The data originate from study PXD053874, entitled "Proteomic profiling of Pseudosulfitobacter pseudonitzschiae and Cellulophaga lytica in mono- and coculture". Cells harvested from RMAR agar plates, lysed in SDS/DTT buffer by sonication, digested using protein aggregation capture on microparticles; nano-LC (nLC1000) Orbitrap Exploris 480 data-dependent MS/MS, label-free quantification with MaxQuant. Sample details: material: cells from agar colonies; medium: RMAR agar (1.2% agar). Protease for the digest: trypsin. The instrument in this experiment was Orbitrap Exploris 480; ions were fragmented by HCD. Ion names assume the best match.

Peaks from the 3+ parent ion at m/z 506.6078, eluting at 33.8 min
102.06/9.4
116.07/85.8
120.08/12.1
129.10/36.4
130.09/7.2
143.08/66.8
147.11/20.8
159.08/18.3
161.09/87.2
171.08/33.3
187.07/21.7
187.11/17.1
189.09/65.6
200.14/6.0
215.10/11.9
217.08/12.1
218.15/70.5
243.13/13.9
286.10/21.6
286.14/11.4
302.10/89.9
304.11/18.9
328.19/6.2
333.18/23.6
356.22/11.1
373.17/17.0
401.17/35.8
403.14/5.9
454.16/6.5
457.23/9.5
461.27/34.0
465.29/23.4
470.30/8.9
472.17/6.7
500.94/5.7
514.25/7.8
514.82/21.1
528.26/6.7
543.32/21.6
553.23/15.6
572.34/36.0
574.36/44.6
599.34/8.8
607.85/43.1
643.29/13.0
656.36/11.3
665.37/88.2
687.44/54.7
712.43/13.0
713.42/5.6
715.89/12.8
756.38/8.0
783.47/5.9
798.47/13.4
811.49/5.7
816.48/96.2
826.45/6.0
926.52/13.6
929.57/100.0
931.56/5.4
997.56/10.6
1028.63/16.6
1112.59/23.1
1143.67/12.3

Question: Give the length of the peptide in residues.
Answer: It contains 14 residues.

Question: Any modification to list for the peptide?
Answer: No modifications to list.

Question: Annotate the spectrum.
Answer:
147.11: y1 +K
218.15: y2 +A
333.18: y3 +D
461.27: y4 +K
574.36: y5 +I
687.44: y6 +I
816.48: y7 +E
929.57: y8 +L
465.29: y8++
1028.63: y9 +V
514.82: y9++
1143.67: y10 +D
572.34: y10++
607.85: y11++ +A
665.37: y12++ +D
715.89: y13++ +T
189.09: b2 +ST
304.11: b3 +D
129.10: y1-H2O
130.09: y1-NH3
200.14: y2-H2O
798.47: y7-H2O
599.34: y11-NH3++
656.36: y12-H2O++
171.08: b2-H2O
286.10: b3-H2O
472.17: b5-H2O
161.09: a2
159.08: internal-DA-CO
187.07: internal-DA
187.11: internal-DV-CO
215.10: internal-DV
217.08: internal-TD
243.13: internal-LE
286.14: internal-ADV
302.10: internal-DAD
328.19: internal-DVL
356.22: internal-LEI
401.17: internal-DADV
403.14: internal-TDAD
457.23: internal-DVLE
102.06: Imm-E

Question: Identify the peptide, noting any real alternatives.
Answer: STDADVLEIIKDAK
P(correct): 99%

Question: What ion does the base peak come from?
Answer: m/z 929.57 is due to y8, that is, the last 8 residues (LEIIKDAK), charge 1+.

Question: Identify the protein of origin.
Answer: Endothelin-converting enzyme 1 (Celly_1578, F0RA58, Cellulophaga lytica), residues 90 to 103.

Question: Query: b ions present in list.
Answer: b2 and b3.

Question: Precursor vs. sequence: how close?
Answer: The error is +2.1 ppm, given a calculated m/z of 506.6068.